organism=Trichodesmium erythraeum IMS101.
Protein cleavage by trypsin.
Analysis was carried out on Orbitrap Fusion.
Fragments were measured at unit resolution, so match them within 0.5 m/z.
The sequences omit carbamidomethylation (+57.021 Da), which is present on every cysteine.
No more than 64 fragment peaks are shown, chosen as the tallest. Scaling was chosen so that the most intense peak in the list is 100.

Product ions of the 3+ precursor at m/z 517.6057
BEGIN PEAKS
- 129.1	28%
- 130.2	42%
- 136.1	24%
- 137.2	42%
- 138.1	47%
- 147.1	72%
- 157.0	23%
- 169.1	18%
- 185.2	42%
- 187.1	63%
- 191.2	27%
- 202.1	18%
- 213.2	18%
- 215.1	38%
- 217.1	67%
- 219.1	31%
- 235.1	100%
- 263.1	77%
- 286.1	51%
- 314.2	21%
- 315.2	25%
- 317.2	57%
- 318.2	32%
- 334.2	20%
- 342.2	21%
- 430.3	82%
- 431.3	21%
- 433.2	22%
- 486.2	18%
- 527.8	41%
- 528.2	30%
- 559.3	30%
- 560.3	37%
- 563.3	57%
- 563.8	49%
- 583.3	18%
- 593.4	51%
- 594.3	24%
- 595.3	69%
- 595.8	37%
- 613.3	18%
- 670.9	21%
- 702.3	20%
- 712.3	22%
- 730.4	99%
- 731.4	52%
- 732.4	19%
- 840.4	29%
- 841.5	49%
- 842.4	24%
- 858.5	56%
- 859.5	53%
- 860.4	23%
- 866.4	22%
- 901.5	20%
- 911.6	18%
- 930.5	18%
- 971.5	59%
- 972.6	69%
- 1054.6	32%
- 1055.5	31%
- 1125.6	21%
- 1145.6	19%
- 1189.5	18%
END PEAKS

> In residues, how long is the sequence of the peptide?
It has 13 residues.

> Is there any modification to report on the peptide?
Reportable modification: yes; oxidation on M5.

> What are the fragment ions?
147.1 [y1]; 317.2 [y3]; 430.3 [y4]; 593.4 [y5]; 730.4 [y6]; 858.5 [y7]; 971.5 [y8]; 486.2 [y8^2]; 560.3 [y9^2]; 1189.5 [y10]; 595.3 [y10^2]; 702.3 [y12^2]; 263.1 [b2]; 433.2 [b4]; 129.1 [y1-H2O]; 235.1 [a2]; 334.2 [a3]; 136.1 [imm. Y]; 431.3 [y4 isotope]; 594.3 [y5 isotope]; 731.4 [y6 isotope]

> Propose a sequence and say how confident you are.
- FDVAM[+15.9949]LQHYLGIK, 0.99